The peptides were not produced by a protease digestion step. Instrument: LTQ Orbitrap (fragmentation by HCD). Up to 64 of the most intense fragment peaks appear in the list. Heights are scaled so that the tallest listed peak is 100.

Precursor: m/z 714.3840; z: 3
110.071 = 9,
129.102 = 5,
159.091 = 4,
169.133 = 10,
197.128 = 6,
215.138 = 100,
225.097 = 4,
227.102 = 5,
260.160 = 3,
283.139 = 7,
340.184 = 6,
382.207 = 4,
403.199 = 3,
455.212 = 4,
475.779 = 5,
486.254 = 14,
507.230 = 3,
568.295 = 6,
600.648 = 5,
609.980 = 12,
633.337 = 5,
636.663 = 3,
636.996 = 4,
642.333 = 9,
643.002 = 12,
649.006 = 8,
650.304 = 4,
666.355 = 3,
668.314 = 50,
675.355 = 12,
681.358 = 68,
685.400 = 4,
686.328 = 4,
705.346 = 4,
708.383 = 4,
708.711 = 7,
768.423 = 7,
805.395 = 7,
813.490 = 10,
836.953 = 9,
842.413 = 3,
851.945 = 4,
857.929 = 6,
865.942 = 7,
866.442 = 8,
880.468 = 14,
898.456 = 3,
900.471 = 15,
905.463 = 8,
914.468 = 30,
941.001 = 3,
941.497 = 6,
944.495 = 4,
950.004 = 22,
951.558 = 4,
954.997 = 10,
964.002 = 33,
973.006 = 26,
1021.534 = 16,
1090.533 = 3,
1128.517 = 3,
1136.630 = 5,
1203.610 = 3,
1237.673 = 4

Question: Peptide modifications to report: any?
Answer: No, there is none to report.

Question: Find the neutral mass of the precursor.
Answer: M = (m/z − 1.00728) × 3 = 2140.130 Da.

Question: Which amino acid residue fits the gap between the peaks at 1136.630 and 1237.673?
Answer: Observed 101.043, residue mass 101.048, matched to threonine (T).

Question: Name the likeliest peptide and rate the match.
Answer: VPGQSHAQVTWHKRGGSLPV (99%)

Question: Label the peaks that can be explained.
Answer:
110.071 → H immonium
159.091 → W immonium
169.133 → a2+
197.128 → b2+
215.138 → y2+
225.097 → internal-SH
283.139 → internal-PGQ
382.207 → b4+
403.199 → b8++
475.779 → y9++
507.230 → internal-PGQSH
649.006 → y18+++
681.358 → y19+++
685.400 → y7+
708.383 → p-H2O+++
708.711 → p-NH3+++
768.423 → y14++
805.395 → b8+
813.490 → y8+
836.953 → y15++
880.468 → y16++
898.456 → b17-H2O++
944.495 → y17++
954.997 → b18-H2O++
964.002 → b18++
973.006 → y18++
1021.534 → y19++
1136.630 → y10+
1237.673 → y11+